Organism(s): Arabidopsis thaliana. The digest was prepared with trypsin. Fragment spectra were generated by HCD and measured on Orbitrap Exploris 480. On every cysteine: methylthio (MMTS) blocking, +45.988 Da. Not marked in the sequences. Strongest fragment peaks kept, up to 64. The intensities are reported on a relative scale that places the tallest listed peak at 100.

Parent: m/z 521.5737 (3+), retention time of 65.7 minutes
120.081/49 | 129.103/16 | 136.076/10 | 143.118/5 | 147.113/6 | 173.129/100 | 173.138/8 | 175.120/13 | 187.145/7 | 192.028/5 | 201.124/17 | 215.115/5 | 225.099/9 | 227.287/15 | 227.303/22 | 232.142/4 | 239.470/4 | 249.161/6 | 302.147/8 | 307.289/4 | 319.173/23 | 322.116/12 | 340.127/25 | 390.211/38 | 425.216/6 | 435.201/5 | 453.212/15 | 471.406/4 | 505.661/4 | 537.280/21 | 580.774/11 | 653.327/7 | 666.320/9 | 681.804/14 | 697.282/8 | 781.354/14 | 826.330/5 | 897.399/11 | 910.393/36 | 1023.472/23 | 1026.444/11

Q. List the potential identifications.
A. SLDSHIEDQ[Deamidated]FASGR
Estimated confidence: 99%

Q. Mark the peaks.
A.
  175.12 y(1)
  232.14 y(2)
  319.17 y(3)
  390.21 y(4)
  537.28 y(5)
  666.32 y(6)
  781.35 y(7)
  910.39 y(8)
  1023.47 y(9)
  580.77 y(10)^2
  681.80 y(12)^2
  201.12 b(2)
  653.33 b(6)
  897.40 b(8)
  1026.44 b(9)
  215.12 y(2)-NH3
  302.15 y(3)-NH3
  173.13 a(2)
  225.10 internal-SH
  322.12 internal-DSH-H2O
  340.13 internal-DSH
  453.21 internal-LDSH
  120.08 Imm-F